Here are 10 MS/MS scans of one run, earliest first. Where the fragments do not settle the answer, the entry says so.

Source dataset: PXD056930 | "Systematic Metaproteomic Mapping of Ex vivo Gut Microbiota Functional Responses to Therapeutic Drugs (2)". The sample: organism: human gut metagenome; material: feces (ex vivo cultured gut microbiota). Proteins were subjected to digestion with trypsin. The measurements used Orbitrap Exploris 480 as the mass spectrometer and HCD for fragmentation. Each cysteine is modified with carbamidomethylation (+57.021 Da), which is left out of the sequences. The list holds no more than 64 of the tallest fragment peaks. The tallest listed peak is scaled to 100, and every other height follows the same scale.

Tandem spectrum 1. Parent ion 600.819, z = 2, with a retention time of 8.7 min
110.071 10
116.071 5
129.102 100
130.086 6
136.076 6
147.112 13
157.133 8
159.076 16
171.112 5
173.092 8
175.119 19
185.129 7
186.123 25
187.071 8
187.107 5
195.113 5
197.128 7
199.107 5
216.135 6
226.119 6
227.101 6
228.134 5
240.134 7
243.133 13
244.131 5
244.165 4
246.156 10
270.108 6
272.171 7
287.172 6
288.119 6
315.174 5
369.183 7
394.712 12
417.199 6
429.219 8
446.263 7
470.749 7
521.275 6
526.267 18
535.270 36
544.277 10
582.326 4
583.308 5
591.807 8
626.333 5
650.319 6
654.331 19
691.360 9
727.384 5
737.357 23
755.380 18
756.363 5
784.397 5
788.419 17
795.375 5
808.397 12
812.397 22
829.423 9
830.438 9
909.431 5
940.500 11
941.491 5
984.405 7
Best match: ALNNPPNHPAR
Assignment confidence: 60%
Peak labels: imm. H at 110.071; a2 at 157.133; y1 at 175.119; b2 at 185.129; y2 at 246.156; y7++ at 394.712; parent-H2O++ at 591.807; y6 at 691.360; y7 at 788.419

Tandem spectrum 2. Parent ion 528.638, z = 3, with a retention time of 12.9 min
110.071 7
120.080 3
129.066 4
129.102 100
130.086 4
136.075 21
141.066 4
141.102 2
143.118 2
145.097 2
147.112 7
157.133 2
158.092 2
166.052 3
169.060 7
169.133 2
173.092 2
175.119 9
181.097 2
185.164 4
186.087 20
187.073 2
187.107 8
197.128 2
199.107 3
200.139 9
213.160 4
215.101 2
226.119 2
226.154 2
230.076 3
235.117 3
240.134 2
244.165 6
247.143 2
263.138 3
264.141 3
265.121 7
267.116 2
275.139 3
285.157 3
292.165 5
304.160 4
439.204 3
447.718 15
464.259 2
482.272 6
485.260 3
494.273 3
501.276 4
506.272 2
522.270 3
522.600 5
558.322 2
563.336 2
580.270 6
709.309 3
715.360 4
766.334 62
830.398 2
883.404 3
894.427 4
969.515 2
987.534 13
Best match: unknown

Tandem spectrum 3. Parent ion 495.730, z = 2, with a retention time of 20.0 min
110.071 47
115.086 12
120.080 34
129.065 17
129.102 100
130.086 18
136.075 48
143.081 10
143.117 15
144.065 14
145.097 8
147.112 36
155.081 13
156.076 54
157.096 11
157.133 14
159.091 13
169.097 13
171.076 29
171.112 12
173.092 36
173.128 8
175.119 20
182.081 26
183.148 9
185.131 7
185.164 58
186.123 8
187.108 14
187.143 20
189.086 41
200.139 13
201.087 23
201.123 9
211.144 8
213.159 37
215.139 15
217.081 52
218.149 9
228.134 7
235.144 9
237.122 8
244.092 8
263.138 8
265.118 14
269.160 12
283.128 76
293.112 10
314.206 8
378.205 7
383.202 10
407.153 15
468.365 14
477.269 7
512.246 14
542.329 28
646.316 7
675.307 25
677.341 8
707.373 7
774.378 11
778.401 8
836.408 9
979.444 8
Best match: TDVYENLH
Assignment confidence: 99%
Specificity: one end was not made by the enzyme
Order not fixed by the main ion series: T1-D2
Peak labels: imm. H at 110.071; imm. Y at 136.075; y1 at 156.076; a2 at 189.086; b2 at 217.081; y2 at 269.160; y3 at 383.202; internal YEN at 407.153; y4 at 512.246; y5 at 675.307; y6 at 774.378

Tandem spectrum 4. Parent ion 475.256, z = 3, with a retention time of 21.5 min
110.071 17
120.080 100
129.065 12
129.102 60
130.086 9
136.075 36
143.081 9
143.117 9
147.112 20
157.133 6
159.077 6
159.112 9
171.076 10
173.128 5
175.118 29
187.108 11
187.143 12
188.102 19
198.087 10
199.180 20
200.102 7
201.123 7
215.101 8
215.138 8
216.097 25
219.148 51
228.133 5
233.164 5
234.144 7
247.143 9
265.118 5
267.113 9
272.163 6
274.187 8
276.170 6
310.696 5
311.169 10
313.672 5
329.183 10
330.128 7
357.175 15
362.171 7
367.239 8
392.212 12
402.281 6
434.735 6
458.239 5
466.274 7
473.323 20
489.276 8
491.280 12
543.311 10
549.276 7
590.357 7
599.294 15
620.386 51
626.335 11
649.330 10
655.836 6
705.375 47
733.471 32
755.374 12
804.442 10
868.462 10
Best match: IIDN[+0.9840]VLEHGKER
Assignment confidence: 85%
Order not fixed by the main ion series: D3-V5, G9-E11
Peak labels: imm. H at 110.071; y1 at 175.118; a2 at 199.180; y5++ at 313.672; y7++ at 434.735; y4 at 489.276; y10++ at 599.294; y5 at 626.335; y11++ at 655.836; y6 at 755.374; y7 at 868.462

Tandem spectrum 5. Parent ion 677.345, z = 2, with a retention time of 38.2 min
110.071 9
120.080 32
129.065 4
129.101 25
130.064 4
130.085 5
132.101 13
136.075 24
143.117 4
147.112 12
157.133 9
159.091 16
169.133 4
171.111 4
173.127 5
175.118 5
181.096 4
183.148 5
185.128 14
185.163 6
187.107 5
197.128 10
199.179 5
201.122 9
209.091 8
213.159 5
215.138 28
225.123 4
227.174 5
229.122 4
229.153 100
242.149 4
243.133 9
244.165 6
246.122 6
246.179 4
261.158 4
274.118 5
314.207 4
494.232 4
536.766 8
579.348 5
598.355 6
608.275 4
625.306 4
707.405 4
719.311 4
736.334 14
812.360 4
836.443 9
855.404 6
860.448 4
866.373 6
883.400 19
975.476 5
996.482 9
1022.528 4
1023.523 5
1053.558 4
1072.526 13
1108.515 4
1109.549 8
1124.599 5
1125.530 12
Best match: ELSWEQGYIVK as its M+2 isotope
Assignment confidence: 90%
Order not fixed by the main ion series: E1-L2, G7-I9
Peak labels: y1-H2O at 129.101; y1-NH3 at 130.085; imm. Y at 136.075; y1 at 147.112; imm. W at 159.091; a2 at 215.138; b2-H2O at 225.123; y2-NH3 at 229.153; b2 at 243.133; y2 at 246.179; y5 at 579.348; y6 at 707.405; b7-H2O at 812.360; y7 at 836.443; y8 at 1022.528; y8 isotope at 1023.523; y9 at 1109.549

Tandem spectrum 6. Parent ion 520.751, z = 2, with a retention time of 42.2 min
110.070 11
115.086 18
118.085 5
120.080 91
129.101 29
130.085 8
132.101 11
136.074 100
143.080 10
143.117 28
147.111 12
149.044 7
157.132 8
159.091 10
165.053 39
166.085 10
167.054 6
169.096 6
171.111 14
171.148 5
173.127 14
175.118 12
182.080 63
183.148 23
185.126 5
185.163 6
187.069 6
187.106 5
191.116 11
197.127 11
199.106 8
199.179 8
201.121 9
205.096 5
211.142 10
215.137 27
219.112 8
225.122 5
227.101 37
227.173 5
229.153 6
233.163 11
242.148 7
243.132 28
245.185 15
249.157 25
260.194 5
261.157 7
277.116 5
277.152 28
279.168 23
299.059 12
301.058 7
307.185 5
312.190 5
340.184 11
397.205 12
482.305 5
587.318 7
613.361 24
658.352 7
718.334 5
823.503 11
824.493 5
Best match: none found

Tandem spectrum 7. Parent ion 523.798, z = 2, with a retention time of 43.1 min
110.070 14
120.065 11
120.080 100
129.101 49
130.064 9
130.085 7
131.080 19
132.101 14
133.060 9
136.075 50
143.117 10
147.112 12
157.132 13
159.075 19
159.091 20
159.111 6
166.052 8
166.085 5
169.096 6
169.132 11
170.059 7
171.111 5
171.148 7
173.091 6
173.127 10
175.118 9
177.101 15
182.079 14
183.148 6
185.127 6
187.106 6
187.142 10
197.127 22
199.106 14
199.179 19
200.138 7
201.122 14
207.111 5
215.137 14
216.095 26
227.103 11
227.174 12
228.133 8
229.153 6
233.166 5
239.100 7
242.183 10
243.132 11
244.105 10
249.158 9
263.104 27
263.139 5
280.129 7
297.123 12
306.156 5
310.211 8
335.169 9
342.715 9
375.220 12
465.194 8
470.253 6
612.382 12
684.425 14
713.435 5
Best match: SAGFPVIKDL
Assignment confidence: 45%
Peak labels: imm. F at 120.080; a2 at 131.080; y1 at 132.101; b2 at 159.075; b3 at 216.095; internal PVI at 310.211; y6++ at 342.715; y3 at 375.220; y6 at 684.425

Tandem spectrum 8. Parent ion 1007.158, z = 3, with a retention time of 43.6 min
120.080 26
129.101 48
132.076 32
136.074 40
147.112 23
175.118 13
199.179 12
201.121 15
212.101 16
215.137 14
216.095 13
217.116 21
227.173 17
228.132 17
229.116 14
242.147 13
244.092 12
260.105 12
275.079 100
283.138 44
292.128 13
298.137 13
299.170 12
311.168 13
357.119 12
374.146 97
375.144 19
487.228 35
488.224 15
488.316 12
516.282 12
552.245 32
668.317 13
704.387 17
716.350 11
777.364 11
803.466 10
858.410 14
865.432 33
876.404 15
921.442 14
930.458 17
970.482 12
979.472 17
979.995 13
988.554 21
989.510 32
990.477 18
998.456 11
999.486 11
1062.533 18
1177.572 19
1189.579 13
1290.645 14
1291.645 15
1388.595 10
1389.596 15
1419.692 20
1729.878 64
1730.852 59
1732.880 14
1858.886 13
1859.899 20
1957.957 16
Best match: NCVLMQDTVVEPNVELDCVVTDKNVK as its M+1 isotope
Assignment confidence: 90%
Order not fixed by the main ion series: N1-C2, M5-V9, P12-V14, C18-V19, T21-D22, K23-V25
Peak labels: y1-H2O at 129.101; y1 at 147.112; b2 at 275.079; internal PNV at 311.168; b3-NH3 at 357.119; b3 at 374.146; b4 at 487.228; y4 at 488.316; internal PNVELD at 668.317; y6 at 704.387; y7 at 803.466; y15++ at 865.432; y16-NH3++ at 921.442; y17-H2O++ at 970.482; y17++ at 979.472; y9 at 1062.533; y10 at 1177.572; y11 at 1290.645; y11 isotope at 1291.645; y12 at 1419.692; y15 at 1729.878; y16 at 1858.886; y16 isotope at 1859.899; y17 at 1957.957

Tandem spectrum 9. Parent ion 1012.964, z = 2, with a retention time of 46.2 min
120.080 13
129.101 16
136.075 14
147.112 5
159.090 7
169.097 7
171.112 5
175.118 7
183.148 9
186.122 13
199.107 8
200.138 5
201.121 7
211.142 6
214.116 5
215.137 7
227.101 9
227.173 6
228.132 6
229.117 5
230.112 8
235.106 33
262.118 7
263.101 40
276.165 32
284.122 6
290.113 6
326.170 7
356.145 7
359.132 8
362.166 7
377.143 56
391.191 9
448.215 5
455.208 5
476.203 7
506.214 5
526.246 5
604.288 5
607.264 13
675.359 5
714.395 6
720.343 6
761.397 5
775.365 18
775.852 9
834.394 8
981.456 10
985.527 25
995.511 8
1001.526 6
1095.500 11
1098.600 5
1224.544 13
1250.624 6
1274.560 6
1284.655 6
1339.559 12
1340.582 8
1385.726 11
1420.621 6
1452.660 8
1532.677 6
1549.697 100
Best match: DFNVPLDENFNITDDTR
Assignment confidence: 99%
Specificity: one end was not made by the enzyme
Order not fixed by the main ion series: D1-F2
Peak labels: imm. F at 120.080; y1 at 175.118; internal PL-CO at 183.148; internal NV-CO at 186.122; internal NI-CO at 200.138; internal LD-CO at 201.121; internal PL at 211.142; internal NV at 214.116; internal IT at 215.137; internal NI at 228.132; internal LD at 229.117; a2 at 235.106; internal FN at 262.118; b2 at 263.101; y2 at 276.165; internal PLD at 326.170; b3-H2O at 359.132; b3 at 377.143; y3 at 391.191; a4 at 448.215; internal PLDE at 455.208; b4 at 476.203; y4 at 506.214; y5 at 607.264; y6 at 720.343; y13++ at 775.365; y7 at 834.394; y8 at 981.456; y9 at 1095.500; y10 at 1224.544; y11 at 1339.559; y12 at 1452.660; y13-NH3 at 1532.677; y13 at 1549.697

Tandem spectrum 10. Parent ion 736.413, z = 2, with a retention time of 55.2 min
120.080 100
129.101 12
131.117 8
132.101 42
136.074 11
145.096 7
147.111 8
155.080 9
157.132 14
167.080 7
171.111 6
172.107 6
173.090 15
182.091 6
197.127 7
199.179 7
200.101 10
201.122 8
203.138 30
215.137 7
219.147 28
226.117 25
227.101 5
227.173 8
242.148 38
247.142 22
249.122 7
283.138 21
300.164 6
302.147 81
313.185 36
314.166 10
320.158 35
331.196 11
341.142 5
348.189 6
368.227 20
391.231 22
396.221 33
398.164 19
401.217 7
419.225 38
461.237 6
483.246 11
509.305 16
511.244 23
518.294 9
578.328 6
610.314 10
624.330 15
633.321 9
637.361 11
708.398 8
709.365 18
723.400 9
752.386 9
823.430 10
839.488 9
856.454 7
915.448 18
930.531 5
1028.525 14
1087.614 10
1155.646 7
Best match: ATFVVDPQGIIQAI
Assignment confidence: 99%
Specificity: one end was not made by the enzyme
Order not fixed by the main ion series: A1-T2, P7-G9
Peak labels: imm. F at 120.080; y1 at 132.101; a2 at 145.096; b2-H2O at 155.080; internal GI at 171.111; internal QA-CO at 172.107; b2 at 173.090; internal II-CO at 199.179; internal QA at 200.101; y2 at 203.138; internal FV-CO at 219.147; internal PQ at 226.117; internal II at 227.173; internal IQ at 242.148; internal FV at 247.142; internal TF at 249.122; internal PQG at 283.138; b3-H2O at 302.147; y3-H2O at 313.185; y3-NH3 at 314.166; b3 at 320.158; y3 at 331.196; internal DPQ at 341.142; internal TFV at 348.189; a4 at 391.231; internal PQGI at 396.221; internal DPQG at 398.164; b4-H2O at 401.217; b4 at 419.225; internal FVVD at 461.237; internal PQGII at 509.305; b5 at 518.294; b6 at 633.321; internal PQGIIQ at 637.361; y8 at 839.488; b9 at 915.448; b10 at 1028.525